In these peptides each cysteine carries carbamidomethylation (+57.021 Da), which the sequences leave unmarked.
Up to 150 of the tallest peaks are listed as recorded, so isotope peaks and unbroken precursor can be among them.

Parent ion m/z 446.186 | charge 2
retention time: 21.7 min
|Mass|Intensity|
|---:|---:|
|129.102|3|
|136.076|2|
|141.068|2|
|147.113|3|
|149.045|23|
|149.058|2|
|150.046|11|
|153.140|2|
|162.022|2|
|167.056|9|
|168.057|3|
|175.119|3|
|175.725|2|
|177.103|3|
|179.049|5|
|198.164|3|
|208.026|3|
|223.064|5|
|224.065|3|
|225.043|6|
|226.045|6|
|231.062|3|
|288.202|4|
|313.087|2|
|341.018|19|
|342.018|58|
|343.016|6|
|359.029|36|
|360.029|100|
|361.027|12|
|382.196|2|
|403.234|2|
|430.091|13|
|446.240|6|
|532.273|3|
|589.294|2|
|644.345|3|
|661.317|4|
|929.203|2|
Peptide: DDEDELR (0.90)
Modified residues: none | Chemical formula: C34H54N10O18 | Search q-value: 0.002 | Order not fixed by the main ion series: D4-E5
Fragment assignments:
* 288.20 = y2
* 661.32 = y5
* 532.27 = y4
* 175.12 = y1
* 231.06 = b2

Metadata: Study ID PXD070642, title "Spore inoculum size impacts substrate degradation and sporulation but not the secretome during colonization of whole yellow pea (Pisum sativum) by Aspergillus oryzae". Species in the dataset: Lathyrus oleraceus and Aspergillus oryzae RIB40. The study asks how spore inoculum size affects solid-state fermentation of whole yellow pea by Aspergillus oryzae, grown for 7 days. Aqueous extracts of colonized peas from different inoculum sizes were compared by secretome proteomics, alongside enzyme assays, colonization, biomass loss and sporulation. The sample: material: aqueous extract of colonized pea; time: 7 days; medium: whole yellow pea (solid-state fermentation). The protease used was trypsin. Run on Orbitrap Exploris 480.